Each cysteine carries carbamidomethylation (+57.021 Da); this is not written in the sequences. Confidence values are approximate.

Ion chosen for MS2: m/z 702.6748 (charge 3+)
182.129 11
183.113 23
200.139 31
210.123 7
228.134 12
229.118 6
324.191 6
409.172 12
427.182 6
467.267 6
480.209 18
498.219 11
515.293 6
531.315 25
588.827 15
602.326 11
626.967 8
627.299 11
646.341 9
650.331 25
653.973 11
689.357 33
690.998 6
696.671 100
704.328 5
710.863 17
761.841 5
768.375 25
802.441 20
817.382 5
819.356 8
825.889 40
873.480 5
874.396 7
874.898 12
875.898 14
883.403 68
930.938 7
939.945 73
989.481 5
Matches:
1. QVLDDDEDDGFRSTPLRK (almost certain, 99%)
Modifications: none; Elemental formula: C88H140N26O34; Calculated monoisotopic mass: 2105.0025 Da; Precursor mass error: +0.0 ppm; Backbone bonds with an ion: 9 of 17; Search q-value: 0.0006; Residues the ladder does not order: G10-K18
Interpreted peaks: 531.315 y9^2; 588.827 y10^2; 646.341 y11^2; 710.863 y12^2; 768.375 y13^2; 825.889 y14^2; 883.403 y15^2; 939.945 y16^2; 626.967 y16^3; 989.481 y17^2; 228.134 b2; 817.382 y14-NH3^2; 874.396 y15-H2O^2; 930.938 y16-H2O^2; 210.123 b2-H2O; 324.191 b3-NH3; 200.139 a2; 696.671 prec-H2O^3; 229.118 int LD; 627.299 y16^3 M+1; 874.898 y15-H2O^2 M+1

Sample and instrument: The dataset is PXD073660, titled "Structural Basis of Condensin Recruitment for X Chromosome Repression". Organism of origin: Caenorhabditis elegans. The sample: treatment: BS3 cross-linking; dose: 0.5 mM BS3; extract: in-gel trypsin digest of cross-linked bands. Digestion: trypsin. Analysis was carried out on Orbitrap Ascend.